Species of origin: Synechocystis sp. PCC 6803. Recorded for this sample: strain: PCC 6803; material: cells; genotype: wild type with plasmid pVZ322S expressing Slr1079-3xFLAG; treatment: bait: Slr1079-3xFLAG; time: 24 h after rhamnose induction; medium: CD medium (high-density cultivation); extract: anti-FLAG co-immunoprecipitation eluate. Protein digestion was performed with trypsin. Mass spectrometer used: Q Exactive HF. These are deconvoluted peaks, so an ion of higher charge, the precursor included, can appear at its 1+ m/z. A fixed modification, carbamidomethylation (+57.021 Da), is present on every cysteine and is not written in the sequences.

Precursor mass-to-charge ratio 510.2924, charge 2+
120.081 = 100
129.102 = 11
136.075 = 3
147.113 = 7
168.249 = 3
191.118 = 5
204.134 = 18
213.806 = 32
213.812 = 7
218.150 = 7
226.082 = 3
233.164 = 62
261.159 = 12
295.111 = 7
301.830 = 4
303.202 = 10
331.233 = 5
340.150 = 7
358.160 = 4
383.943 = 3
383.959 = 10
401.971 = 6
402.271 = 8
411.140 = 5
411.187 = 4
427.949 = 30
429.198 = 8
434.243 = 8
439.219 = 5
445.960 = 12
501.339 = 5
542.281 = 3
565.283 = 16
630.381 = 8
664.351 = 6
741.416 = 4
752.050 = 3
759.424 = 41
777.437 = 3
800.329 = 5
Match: FLEEVAIAK
ID confidence: confident
Modifications: none; Calculated mass: 1018.5699 Da; Precursor error: +0.3 ppm; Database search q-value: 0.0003; Protein: Anthranilate synthase component 1 (trpE, P20170); Residues: 236-244; Protein's organism: Synechocystis sp.; Neutral mass: 1018.570 Da; Order taken from the database: F1-L2
Ion assignments:
F immonium	120.081
a2	233.164
y7	759.424
b2	261.159
y1-H2O	129.102
internal EEVA	429.198
y6	630.381
y4	402.271
y2	218.150
y1	147.113
internal EEV-H2O	340.150
y3	331.233
y5	501.339
y7-H2O	741.416
internal EEV	358.160